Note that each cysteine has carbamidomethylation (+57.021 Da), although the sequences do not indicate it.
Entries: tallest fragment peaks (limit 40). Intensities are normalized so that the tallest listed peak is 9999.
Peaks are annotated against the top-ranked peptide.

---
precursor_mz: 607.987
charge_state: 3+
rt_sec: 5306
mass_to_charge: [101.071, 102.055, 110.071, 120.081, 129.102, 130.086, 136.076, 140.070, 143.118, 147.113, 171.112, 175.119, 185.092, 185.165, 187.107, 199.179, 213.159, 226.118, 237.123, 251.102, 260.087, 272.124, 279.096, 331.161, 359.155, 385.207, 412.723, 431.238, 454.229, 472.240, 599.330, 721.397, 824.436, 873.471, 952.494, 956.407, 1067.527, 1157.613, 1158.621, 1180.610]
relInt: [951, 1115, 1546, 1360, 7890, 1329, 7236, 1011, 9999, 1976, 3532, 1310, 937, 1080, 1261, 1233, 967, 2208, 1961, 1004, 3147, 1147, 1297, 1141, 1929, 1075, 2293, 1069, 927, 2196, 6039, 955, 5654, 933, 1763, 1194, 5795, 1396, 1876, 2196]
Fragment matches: 147.113 [y1 +K]; 431.238 [y3 +HF]; 599.330 [y5 +PA]; 824.436 [y7 +PQ]; 412.723 [y7^2]; 952.494 [y9 +GA]; 1067.527 [y10 +N(+0.98)]; 1180.610 [y11 +I]; 171.112 [b2 +GL]; 129.102 [y1-H2O]; 130.086 [y1-NH3]; 143.118 [a2]; 185.165 [internal-VL-CO]; 213.159 [internal-VL]; 226.118 [internal-PQ]; 260.087 [internal-SGD]; 272.124 [internal-GDV]; 359.155 [internal-SGDV]; 385.207 [internal-GDVL]; 101.071 [Imm-Q]; 110.071 [Imm-H]; 120.081 [Imm-F]
Ranking:
#1 GLSGDVLIN(+0.98)GAPQPAHFK (very likely)
PTMs: deamidation on N9 | Formula: C82H128N22O25 | Monoisotopic mass: 1820.9421 Da | Share of listed intensity explained: 69% | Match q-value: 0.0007 | Protein's organism: Mus musculus | Order taken from the database: G1-L2, S3-L7, G10-A11, P12-Q13, P14-A15, H16-F17

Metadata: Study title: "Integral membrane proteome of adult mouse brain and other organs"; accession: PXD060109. The sample is from Mus musculus. Sample details: genotype: wild type; material: spleen; extract: integral membrane fraction (carbonate-extracted); time: adult. Protease for the digest: trypsin.